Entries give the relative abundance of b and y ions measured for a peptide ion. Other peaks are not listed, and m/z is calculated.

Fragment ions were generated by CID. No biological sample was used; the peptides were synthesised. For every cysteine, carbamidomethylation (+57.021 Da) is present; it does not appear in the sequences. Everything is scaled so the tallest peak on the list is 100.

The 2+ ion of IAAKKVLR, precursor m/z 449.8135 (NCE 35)
175.12	19	y1
185.13	19	b2
256.17	7	b3
258.19	1	y4²⁺
288.20	12	y2
306.22	1	b6²⁺
322.23	15	y5²⁺
357.75	96	y6²⁺
362.76	3	b7²⁺
384.26	11	b4
387.27	34	y3
393.27	100	y7²⁺
512.36	7	b5
515.37	89	y4
611.42	4	b6
643.46	23	y5
714.50	36	y6
724.51	10	b7
785.54	7	y7

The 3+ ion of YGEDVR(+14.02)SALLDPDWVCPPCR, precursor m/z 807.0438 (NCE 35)
265.13	1	y4²⁺
345.15	7	y5²⁺
350.13	3	b3
367.68	2	b6²⁺
394.68	3	y6²⁺
432.20	5	y3
446.71	5	b8²⁺
465.16	4	b4
487.72	4	y7²⁺
503.25	7	b9²⁺
529.26	82	y4
545.23	4	y8²⁺
559.80	10	b10²⁺
564.23	3	b5
593.76	100	y9²⁺
617.31	55	b11²⁺
651.27	23	y10²⁺
665.84	10	b12²⁺
689.29	84	y5
707.82	15	y11²⁺
723.35	11	b13²⁺
734.35	11	b6
764.36	21	y12²⁺
788.35	42	y6
799.88	10	y13²⁺
816.39	20	b14²⁺
843.39	3	y14²⁺
865.92	74	b15²⁺
892.42	7	b8
928.45	2	y15²⁺
945.94	87	b16²⁺
974.43	12	y7
977.98	7	y16²⁺
1005.50	9	b9
1035.50	9	y17²⁺
1089.46	4	y8
1100.02	2	y18²⁺
1118.58	22	b10
1128.53	1	y19²⁺
1186.51	28	y9
1233.61	50	b11
1301.54	10	y10
1414.62	3	y11
1445.69	6	b13
1730.84	2	b15

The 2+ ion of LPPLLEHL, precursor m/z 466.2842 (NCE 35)
211.14	29	b2
269.16	2	y2
308.20	2	b3
361.22	19	y6²⁺
398.20	12	y3
400.74	12	b7²⁺
409.74	86	y7²⁺
421.28	3	b4
511.29	4	y4
624.37	2	y5
663.41	2	b6
721.42	100	y6
800.47	4	b7
818.48	3	y7

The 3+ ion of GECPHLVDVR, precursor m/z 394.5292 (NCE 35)
187.07	22	b2
274.19	34	y2
301.19	1	y5²⁺
347.10	12	b3
347.65	1	b6²⁺
369.72	27	y6²⁺
418.24	28	y7²⁺
454.70	21	b8²⁺
488.28	2	y4
498.26	100	y8²⁺
562.78	1	y9²⁺
601.37	1	y5
738.43	1	y6

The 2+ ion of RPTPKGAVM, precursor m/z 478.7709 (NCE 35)
150.06	7	y1
226.63	4	b4²⁺
249.13	21	y2
253.14	1	y5²⁺
254.16	49	b2
319.19	4	b6²⁺
354.71	16	b7²⁺
355.21	48	b3
377.19	3	y4
400.72	4	y8²⁺
404.25	100	b8²⁺
452.26	11	b4
505.28	1	y5
580.36	52	b5
602.33	8	y6
637.38	14	b6
703.38	3	y7
708.42	41	b7
800.43	10	y8
807.48	10	b8

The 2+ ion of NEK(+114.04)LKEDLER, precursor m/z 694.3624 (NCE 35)
244.09	2	b2
304.16	5	y2
417.25	60	y3
428.73	1	b6²⁺
451.75	2	y7²⁺
486.23	27	b3
532.27	29	y4
542.79	1	b8²⁺
572.82	100	y8²⁺
599.31	25	b4
607.31	1	b9²⁺
637.34	60	y9²⁺
661.32	51	y5
727.41	3	b5
789.41	59	y6
856.45	9	b6
902.49	59	y7
971.48	31	b7
1084.56	4	b8
1144.63	10	y8
1213.61	11	b9

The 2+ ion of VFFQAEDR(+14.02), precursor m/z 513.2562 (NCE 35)
189.13	2	y1
247.14	34	b2
304.16	6	y2
390.19	45	y6²⁺
394.21	11	b3
433.20	18	y3
463.72	10	y7²⁺
504.24	44	y4
522.27	4	b4
593.31	8	b5
632.30	27	y5
722.35	3	b6
779.37	100	y6
837.38	2	b7
926.44	4	y7

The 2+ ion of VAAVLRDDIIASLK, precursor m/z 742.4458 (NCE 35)
242.15	8	b3
260.20	12	y2
341.22	4	b4
347.23	32	y3
418.27	34	y4
420.73	3	b8²⁺
454.30	4	b5
477.27	10	b9²⁺
515.80	2	y9²⁺
531.35	19	y5
533.82	11	b10²⁺
569.33	6	b11²⁺
572.34	4	y10²⁺
610.40	13	b6
612.85	6	b12²⁺
621.87	6	y11²⁺
644.43	49	y6
657.39	12	y12²⁺
669.39	4	b13²⁺
692.91	11	y13²⁺
725.43	29	b7
759.46	14	y7
840.46	98	b8
874.49	16	y8
953.54	100	b9
1030.59	6	y9
1066.63	84	b10
1137.66	77	b11
1143.67	8	y10
1224.69	53	b12
1242.74	3	y11
1313.78	2	y12
1337.78	61	b13

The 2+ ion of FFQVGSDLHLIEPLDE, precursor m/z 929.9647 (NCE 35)
376.17	3	y3
423.20	4	b3
473.22	53	y4
522.27	4	b4
579.29	2	b5
602.27	20	y5
629.33	2	b11²⁺
666.32	2	b6
669.33	3	y12²⁺
715.35	2	y6
718.87	1	y13²⁺
742.38	4	b13²⁺
781.35	4	b7
782.90	9	y14²⁺
798.92	18	b14²⁺
828.43	3	y7
856.44	38	b15²⁺
894.44	6	b8
965.49	4	y8
1031.49	4	b9
1078.58	5	y9
1144.58	5	b10
1193.60	3	y10
1257.66	60	b11
1280.64	7	y11
1337.66	17	y12
1386.71	100	b12
1436.73	8	y13
1564.79	1	y14
1596.84	2	b14